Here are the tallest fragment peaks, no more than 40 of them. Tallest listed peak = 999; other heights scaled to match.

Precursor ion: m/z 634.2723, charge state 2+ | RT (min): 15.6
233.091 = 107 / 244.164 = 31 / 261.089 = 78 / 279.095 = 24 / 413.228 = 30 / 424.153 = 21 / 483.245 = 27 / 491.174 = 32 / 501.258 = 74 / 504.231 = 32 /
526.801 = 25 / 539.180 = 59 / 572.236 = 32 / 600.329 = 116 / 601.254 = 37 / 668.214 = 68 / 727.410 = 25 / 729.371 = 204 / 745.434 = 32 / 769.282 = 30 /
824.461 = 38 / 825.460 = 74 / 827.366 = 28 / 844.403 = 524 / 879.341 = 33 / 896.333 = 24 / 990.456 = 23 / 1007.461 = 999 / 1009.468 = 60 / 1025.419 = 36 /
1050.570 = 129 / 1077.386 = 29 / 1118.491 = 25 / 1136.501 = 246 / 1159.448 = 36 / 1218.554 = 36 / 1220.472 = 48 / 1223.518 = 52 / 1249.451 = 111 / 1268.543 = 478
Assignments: 233.091: a2, 244.164: y2, 261.089: b2, 279.095: internal-YD, 424.153: b3, 483.245: y4-H2O, 501.258: y4, 504.231: y8++, 539.180: b4, 600.329: y5, 668.214: b5, 729.371: y6, 827.366: y7-NH3, 844.403: y7, 896.333: b7, 990.456: y8-NH3, 1007.461: y8, 1118.491: y9-H2O, 1136.501: y9
Sequence: MEYDEVEQPK (confidence 0.99)
Bonds covered: 8 of 9
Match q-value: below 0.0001
Protein: Myosin-2 (PDIGIT_LOCUS6387, A0A9W4XIM7)
Measured neutral mass: 1266.530 Da
Order taken from the database: P9-K10

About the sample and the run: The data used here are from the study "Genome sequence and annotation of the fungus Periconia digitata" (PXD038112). Organism: Periconia digitata. Recorded for this sample: strain: Y3 (CNCM I-4278); material: mycelium. Protease used: trypsin. Instrument used: timsTOF Pro.